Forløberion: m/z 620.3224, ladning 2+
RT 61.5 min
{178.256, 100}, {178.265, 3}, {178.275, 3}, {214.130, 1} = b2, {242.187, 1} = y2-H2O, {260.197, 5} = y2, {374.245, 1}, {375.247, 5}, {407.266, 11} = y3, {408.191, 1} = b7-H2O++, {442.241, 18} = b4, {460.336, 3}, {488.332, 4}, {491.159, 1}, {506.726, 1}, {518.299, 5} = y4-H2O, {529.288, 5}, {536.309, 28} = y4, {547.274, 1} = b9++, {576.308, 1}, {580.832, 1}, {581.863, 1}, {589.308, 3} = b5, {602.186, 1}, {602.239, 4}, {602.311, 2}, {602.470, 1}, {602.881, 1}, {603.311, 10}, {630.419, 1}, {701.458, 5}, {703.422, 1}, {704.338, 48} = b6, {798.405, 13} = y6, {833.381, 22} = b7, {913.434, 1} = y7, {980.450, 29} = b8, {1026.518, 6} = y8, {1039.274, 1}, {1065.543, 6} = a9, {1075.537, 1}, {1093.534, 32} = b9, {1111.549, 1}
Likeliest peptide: GRIDFDEFLK - 0.99
Chemical formula: C57H86N14O17
Calculated mass: 1238.6295 Da
Precursor mass error: +0.6 ppm
Backbone bonds with an ion: 8 of 9
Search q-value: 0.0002
Taxon: Homo sapiens
Order not shown by the fragments: G1-R2

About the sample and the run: Species sampled: Homo sapiens. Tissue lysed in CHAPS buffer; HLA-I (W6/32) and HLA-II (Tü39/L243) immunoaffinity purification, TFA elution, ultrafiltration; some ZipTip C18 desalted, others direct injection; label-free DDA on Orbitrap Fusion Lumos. The sample: material: brain tumor tissue; clinical group: medulloblastoma; extract: HLA class I immunoprecipitation (W6/32). The analysis was done without digesting the sample with a protease. For these measurements the instrument was Orbitrap Fusion Lumos and fragmentation was done by CID.